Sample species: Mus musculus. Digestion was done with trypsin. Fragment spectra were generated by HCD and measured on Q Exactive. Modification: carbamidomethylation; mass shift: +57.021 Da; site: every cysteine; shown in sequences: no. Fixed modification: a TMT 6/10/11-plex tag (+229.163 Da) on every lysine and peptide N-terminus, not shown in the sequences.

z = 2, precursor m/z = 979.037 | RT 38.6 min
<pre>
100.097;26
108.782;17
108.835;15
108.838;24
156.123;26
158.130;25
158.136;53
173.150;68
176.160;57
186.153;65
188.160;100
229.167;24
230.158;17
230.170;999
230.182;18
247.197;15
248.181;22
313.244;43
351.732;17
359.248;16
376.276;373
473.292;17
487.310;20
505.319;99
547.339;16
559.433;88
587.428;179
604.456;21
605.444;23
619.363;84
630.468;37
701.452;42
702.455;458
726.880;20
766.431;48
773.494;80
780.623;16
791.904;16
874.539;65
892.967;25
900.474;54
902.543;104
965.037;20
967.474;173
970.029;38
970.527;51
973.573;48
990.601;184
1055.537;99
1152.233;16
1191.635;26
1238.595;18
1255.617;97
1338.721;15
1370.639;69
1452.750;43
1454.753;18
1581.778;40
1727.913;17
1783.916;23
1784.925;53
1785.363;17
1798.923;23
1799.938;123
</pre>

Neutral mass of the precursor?
1956.059 Da = 2 × (m/z − 1.00728).

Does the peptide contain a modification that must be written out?
Yes, namely dioxidation on W6.

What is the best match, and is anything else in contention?
KDAEAW[Dioxidation]FNEK (0.90)

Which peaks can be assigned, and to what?
* 230.170 = intact tag
* 359.248 = y1-NH3+
* 376.276 = y1+
* 487.310 = y2-H2O+
* 505.319 = y2+
* 559.433 = a1+
* 587.428 = b1+
* 619.363 = y3+
* 702.455 = b2+
* 726.880 = b8++
* 766.431 = y4+
* 773.494 = b3+
* 874.539 = a4+
* 902.543 = b4+
* 967.474 = y5-NH3+
* 970.029 = precursor-H2O++
* 970.527 = precursor-NH3++
* 973.573 = b5+
* 1055.537 = y6+
* 1191.635 = b6+
* 1238.595 = y8-NH3+
* 1255.617 = y8+
* 1338.721 = b7+
* 1370.639 = y9+
* 1452.750 = b8+